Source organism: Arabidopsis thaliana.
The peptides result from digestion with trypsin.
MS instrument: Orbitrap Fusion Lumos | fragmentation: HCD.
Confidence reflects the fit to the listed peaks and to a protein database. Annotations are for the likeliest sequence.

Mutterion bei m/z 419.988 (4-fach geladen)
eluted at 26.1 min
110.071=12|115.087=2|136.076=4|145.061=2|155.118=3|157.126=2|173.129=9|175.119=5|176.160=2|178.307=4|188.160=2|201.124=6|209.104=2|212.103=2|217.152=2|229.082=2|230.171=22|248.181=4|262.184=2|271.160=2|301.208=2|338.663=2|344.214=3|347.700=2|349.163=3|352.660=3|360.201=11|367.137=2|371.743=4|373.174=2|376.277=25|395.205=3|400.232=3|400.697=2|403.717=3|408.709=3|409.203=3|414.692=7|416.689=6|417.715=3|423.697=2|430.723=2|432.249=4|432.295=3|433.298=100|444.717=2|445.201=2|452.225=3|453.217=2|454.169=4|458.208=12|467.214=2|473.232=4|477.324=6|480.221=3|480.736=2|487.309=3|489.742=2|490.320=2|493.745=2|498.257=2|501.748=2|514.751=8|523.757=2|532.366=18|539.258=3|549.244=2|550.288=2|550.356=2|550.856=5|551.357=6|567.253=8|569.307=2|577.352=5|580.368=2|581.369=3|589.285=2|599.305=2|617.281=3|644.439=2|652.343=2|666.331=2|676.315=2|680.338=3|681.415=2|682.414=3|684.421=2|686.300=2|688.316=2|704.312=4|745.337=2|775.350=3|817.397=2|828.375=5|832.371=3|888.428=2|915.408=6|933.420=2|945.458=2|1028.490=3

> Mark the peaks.
376.277 -> y1+ +K(tmt); 433.298 -> y2+ +G; 217.152 -> y2++; 532.366 -> y3+ +V; 201.124 -> b2+ +LS; 567.253 -> b6+; 680.338 -> b7+ +I; 817.397 -> b8+ +H; 409.203 -> b8++; 888.428 -> b9+ +A; 444.717 -> b9++; 945.458 -> b10+ +G; 473.232 -> b10++; 523.757 -> b11++ +T; 549.244 -> b6-H2O+; 1028.490 -> b11-H2O+; 514.751 -> b11-H2O++; 173.129 -> a2+; 539.258 -> a6+; 652.343 -> a7+; 145.061 -> int SG; 209.104 -> int HA; 367.137 -> int GGDH; 110.071 -> immonium H; 230.171 -> whole tag

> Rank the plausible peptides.
LSGGDHIHAGTVVGK(tmt)
Reliability: secure

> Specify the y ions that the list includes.
y1, y2 and y3.

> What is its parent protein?
Ribulose bisphosphate carboxylase large chain (rbcL, O03042), residues 320 to 334.

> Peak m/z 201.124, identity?
m/z 201.124, ion b2+, the first 2 residues (LS), charge 1+.

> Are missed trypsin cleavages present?
There are none.